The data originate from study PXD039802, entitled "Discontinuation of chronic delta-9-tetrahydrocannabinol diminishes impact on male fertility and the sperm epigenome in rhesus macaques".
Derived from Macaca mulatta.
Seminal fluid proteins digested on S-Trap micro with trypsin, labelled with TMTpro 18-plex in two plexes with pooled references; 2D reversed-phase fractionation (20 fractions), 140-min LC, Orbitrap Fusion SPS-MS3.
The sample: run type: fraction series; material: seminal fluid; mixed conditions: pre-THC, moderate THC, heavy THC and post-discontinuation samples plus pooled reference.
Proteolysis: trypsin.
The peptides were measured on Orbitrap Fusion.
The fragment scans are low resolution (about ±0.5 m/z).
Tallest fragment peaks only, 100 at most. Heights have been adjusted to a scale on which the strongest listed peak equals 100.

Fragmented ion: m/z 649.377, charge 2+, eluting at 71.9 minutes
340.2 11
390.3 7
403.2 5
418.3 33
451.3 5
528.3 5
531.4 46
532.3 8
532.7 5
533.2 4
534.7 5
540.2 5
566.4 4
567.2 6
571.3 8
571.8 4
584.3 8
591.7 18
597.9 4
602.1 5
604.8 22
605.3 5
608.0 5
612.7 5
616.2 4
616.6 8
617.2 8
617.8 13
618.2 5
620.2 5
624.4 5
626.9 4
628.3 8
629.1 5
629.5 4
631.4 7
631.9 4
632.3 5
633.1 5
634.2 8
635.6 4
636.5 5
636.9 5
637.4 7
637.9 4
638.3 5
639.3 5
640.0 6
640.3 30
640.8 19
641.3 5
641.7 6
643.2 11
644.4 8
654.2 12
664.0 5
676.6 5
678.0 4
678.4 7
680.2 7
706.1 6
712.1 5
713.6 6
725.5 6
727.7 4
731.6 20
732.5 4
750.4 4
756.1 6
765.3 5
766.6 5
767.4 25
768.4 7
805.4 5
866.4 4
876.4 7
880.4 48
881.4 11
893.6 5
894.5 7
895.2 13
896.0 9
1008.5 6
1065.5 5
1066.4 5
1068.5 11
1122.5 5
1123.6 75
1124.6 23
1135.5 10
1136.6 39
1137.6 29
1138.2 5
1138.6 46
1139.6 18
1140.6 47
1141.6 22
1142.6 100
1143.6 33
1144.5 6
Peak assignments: 567.2 is y4 | 767.4 is y6 | 880.4 is y7 | 418.3 is b1 | 531.4 is b2 | 731.6 is b4 | 894.5 is b5 | 1123.6 is b7 | 390.3 is a1 | 640.3 is parent-H2O++ | 532.3 is b2 isotope | 732.5 is b4 isotope | 768.4 is y6 isotope | 881.4 is y7 isotope | 1124.6 is b7 isotope
Call: (tmtpro)-LLSLYDNR
Probability correct: 0.80
Competing matches: (tmtpro)-LIYEVSNR, probability 0.10
Precursor neutral mass: 1296.739 Da